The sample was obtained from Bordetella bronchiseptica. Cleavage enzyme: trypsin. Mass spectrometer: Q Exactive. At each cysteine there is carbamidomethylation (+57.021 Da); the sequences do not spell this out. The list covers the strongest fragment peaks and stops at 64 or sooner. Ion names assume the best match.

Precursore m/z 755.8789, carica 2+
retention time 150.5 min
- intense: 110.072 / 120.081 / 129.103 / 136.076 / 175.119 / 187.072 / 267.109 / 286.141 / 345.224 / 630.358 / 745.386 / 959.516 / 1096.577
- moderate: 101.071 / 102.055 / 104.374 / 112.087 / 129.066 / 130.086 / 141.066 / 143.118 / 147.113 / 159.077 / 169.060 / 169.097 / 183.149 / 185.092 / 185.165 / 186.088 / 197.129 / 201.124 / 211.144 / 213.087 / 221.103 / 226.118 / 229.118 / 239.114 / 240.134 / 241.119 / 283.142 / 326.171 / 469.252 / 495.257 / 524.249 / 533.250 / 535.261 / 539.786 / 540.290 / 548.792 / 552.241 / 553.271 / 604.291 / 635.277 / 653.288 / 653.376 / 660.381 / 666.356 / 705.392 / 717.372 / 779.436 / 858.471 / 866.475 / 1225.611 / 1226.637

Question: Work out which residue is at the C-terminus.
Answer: R = arginine.

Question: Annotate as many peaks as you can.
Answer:
* 175.119 = y1 +R
* 345.224 = y3 +LG
* 630.358 = y6 +GLD
* 745.386 = y7 +D
* 858.471 = y8 +I
* 959.516 = y9 +T
* 1096.577 = y10 +H
* 548.792 = y10^2+
* 1225.611 = y11 +E
* 187.072 = b2 +DA
* 286.141 = b3 +V
* 552.241 = b5 +EH
* 653.288 = b6 +T
* 539.786 = y10-H2O^2+
* 169.060 = b2-H2O
* 635.277 = b6-H2O
* 159.077 = a2
* 524.249 = a5
* 201.124 = internal VE-CO
* 221.103 = internal HT-H2O
* 229.118 = internal VE
* 239.114 = internal HT
* 267.109 = internal EH
* 102.055 = Imm-E
* 110.072 = Imm-H
* 112.087 = Imm-R-NH3

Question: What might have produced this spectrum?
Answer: {"DAVEHTIDGLDLGR": 0.99}

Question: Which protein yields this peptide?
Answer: 2,3,4,5-tetrahydropyridine-2,6-dicarboxylate N-succinyltransferase (dapD, P0A4U9), residues 30 to 43.

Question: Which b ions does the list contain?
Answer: b2, b3, b5 and b6.